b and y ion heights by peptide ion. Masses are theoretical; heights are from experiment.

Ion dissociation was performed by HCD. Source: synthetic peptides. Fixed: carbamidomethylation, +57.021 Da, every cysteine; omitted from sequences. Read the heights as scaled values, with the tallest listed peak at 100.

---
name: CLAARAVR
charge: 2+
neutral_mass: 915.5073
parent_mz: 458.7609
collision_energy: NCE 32
productMz: [175.119, 742.403, 274.122, 345.159, 322.204, 345.224, 572.297, 643.334, 643.400, 378.746]
RelativeIntensity: [100, 46, 41, 21, 18, 12, 10, 9, 7, 6]
ion: ["y1", "b7", "b2", "b3", "y6^2+", "y3", "b5", "b6", "y6", "y7^2+"]

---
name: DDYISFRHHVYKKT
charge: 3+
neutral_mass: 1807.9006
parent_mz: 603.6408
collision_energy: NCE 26
productMz: [651.857, 708.399, 394.124, 789.931, 388.227, 586.268, 781.381, 231.061, 845.428, 248.160, 608.341, 120.066, 635.802, 638.387, 539.319, 1034.469, 507.209, 517.738, 534.807, 376.255, 456.756, 717.333, 775.446, 897.410, 847.444]
RelativeIntensity: [100, 59, 40, 27, 24, 24, 22, 21, 19, 16, 16, 13, 13, 13, 11, 11, 5, 5, 5, 3, 3, 3, 3, 3, 2]
ion: ["y10^2+", "y11^2+", "b3", "y12^2+", "y6^2+", "b9^2+", "b12^2+", "b2", "b13^2+", "y2", "y9^2+", "y1", "b10^2+", "y5", "y4", "b8", "b4", "b8^2+", "y8^2+", "y3", "y7^2+", "b11^2+", "y6", "b7", "y13^2+"]

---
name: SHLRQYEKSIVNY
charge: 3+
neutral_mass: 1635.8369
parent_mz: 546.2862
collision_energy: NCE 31
productMz: [565.291, 182.081, 225.098, 671.367, 621.833, 296.124, 914.448, 622.342, 521.775, 728.389, 706.880, 457.728, 785.405, 338.182, 508.277, 1042.543, 311.675, 494.283]
RelativeIntensity: [100, 98, 85, 73, 54, 46, 46, 42, 37, 35, 23, 19, 19, 15, 15, 12, 10, 10]
ion: ["b9^2+", "y1", "b2", "b11^2+", "b10^2+", "y2", "b7", "b5", "b8^2+", "b12^2+", "y11^2+", "b7^2+", "b6", "b3", "y4", "b8", "b5^2+", "b4"]

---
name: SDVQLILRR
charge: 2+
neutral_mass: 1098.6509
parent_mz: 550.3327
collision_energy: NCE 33
productMz: [175.119, 449.303, 203.066, 302.135, 557.388, 399.769, 543.277, 430.193, 444.304, 506.817, 331.220, 335.740]
RelativeIntensity: [100, 94, 25, 19, 14, 12, 12, 11, 6, 6, 5, 3]
ion: ["y1", "y7^2+", "b2", "b3", "y4", "y6^2+", "b5", "b4", "y3", "y8^2+", "y2", "y5^2+"]